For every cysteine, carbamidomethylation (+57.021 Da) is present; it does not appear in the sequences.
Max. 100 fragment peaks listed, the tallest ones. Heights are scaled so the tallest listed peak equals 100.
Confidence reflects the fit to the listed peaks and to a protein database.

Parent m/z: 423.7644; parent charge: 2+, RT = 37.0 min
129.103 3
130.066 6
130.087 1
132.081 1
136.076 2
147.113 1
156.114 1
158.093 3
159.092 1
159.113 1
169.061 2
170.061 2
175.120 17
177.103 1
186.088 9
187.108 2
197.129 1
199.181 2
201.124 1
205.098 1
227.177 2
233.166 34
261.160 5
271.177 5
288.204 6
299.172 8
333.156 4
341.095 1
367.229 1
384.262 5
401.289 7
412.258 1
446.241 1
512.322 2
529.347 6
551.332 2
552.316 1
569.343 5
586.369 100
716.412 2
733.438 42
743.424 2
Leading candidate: LFGQLLR (prob. 0.99)
Mods: none
Theoretical neutral mass: 845.5123 Da
Precursor error: +2.3 ppm
Backbone bonds with an ion: 6 of 6
Protein match: Transmembrane protein 117 (TMEM117, Q9H0C3)
Measured neutral mass: 845.514 Da
Fragment ions: 158.093 is y1-NH3; 175.120 is y1; 177.103 is internal-FG-CO; 186.088 is internal-GQ; 199.181 is internal-LL-CO; 205.098 is internal-FG; 227.177 is internal-LL; 233.166 is a2; 261.160 is b2; 271.177 is y2-NH3; 288.204 is y2; 299.172 is internal-GQL; 333.156 is internal-FGQ; 384.262 is y3-NH3; 401.289 is y3; 412.258 is internal-GQLL; 446.241 is b4; 512.322 is y4-NH3; 529.347 is y4; 569.343 is y5-NH3; 586.369 is y5; 716.412 is y6-NH3; 733.438 is y6

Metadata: The origin of the sample is Homo sapiens. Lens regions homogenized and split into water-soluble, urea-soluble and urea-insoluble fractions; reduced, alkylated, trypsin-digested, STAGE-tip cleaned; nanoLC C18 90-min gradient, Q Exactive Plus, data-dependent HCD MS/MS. Recorded for this sample: material: lens fiber cells; extract: urea-insoluble fraction. Digestion: trypsin. Precursor fragmentation: HCD.